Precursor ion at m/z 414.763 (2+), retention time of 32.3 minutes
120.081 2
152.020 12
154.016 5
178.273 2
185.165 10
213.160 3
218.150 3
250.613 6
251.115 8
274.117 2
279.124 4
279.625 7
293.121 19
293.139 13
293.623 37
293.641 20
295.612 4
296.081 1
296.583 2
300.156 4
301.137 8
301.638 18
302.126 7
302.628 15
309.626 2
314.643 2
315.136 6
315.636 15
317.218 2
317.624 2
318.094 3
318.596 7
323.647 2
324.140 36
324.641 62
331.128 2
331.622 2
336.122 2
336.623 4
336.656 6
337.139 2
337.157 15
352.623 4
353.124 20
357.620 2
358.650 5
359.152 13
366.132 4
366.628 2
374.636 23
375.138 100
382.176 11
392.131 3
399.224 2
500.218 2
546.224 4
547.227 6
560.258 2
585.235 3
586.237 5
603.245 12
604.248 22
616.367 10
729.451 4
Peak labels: 185.165: a2; 213.160: b2; 218.150: y2; 317.218: y3; 399.224: b4; 616.367: y6; 729.451: y7
What it could be:
#1 VLADIVAK - highly likely
Cleavages seen: 5 of 7
Source protein: Dedicator of cytokinesis protein 10 (Dock10, Q8BZN6)
Residues: 928-935
Organism: Mus musculus
Precursor neutral mass: 827.511 Da

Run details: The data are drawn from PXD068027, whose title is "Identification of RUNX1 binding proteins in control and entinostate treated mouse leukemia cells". Sample origin: Mus musculus. Experimental condition: strain: CM+ leukemia cells (Cbfb+/56M, Mx1-Cre+), mixed C57BL/6;129S background; material: leukemia cells, nuclear lysate; health: acute myeloid leukemia; treatment: vehicle (DMSO); time: 24 h; extract: anti-RUNX1 immunoprecipitation. Digest: trypsin. Instrument: Orbitrap Fusion Lumos; fragmentation: HCD.